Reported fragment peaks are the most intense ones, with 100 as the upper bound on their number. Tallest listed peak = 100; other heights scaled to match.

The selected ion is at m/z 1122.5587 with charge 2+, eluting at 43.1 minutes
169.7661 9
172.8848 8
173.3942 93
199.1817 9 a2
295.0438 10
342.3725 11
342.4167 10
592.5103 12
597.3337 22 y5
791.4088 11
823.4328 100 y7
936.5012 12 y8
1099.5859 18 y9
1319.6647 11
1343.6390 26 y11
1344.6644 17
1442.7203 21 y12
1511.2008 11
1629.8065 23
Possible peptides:
#1 IIELM(+15.99)DAVDEYIPEPDRPL	strong, 90%
Elemental formula: C100H158N22O34S | Intensity explained: 48% | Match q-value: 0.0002 | Termini: one end was not made by the enzyme | Order not shown by the fragments: I1-A7, D9-E10, P13-E14, P15-L19

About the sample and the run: Sample from Ferrimicrobium acidiphilum DSM 19497. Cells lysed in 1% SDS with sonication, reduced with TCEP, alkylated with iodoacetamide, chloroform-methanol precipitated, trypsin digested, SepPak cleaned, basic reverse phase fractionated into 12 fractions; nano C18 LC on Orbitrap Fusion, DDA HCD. Enzyme used for proteolysis: trypsin. Instrument: Orbitrap Fusion; fragmentation: HCD.